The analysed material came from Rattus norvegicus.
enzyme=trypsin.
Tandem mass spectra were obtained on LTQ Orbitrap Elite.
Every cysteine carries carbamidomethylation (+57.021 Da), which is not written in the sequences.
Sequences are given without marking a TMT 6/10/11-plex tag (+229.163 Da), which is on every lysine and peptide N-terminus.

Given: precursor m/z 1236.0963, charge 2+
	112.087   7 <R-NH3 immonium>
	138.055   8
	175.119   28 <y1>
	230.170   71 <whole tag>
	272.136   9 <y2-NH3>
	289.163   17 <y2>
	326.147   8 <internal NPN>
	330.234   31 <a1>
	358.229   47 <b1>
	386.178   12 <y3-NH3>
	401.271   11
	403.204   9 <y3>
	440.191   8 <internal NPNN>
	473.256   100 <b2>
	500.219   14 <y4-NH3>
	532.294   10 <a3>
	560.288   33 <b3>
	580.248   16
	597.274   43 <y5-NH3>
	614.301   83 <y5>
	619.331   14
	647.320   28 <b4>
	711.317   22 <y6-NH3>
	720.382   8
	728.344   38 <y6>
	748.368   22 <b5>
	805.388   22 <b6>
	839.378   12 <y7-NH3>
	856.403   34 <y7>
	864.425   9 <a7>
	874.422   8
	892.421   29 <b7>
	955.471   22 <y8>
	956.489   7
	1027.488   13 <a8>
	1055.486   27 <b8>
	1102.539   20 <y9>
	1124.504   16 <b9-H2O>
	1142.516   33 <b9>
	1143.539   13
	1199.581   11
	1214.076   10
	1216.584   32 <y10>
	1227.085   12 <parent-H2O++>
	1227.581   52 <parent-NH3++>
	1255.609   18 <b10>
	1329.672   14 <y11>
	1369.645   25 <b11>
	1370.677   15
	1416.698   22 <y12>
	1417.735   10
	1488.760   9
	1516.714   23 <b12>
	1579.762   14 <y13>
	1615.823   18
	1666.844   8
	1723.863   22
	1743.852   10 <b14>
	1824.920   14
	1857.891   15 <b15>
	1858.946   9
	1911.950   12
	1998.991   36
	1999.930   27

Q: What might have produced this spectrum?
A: QDSSTGSYSINFVQNPNNNR, 99%